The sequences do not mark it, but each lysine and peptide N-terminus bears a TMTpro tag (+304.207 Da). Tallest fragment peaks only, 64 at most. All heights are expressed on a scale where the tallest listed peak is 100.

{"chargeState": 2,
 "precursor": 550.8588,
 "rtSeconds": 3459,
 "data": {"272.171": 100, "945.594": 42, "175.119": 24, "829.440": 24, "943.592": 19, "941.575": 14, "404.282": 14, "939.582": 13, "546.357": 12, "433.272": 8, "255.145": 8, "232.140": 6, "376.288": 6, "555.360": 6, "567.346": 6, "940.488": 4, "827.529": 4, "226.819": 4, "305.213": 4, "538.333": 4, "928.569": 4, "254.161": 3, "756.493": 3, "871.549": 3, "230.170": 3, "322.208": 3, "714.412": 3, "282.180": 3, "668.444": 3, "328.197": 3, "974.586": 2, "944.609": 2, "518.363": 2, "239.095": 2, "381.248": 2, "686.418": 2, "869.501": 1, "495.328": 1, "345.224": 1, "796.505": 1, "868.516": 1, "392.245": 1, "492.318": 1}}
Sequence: QIPIAVR, 65% or QIPLAVR, 35%
I/L variants: identical fragment masses.
Observed mass: 1099.703 Da
Identified fragments (top candidate): 175.119: y1 | 546.357: b2 | 433.272: b1 | 555.360: y5 | 827.529: b5 | 305.213: tag ion | 538.333: y5-NH3 | 756.493: b4 | 668.444: y6 | 328.197: y3-NH3 | 518.363: a2 | 345.224: y3

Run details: Digestion enzyme: trypsin. The peptides were measured on Orbitrap Fusion Lumos.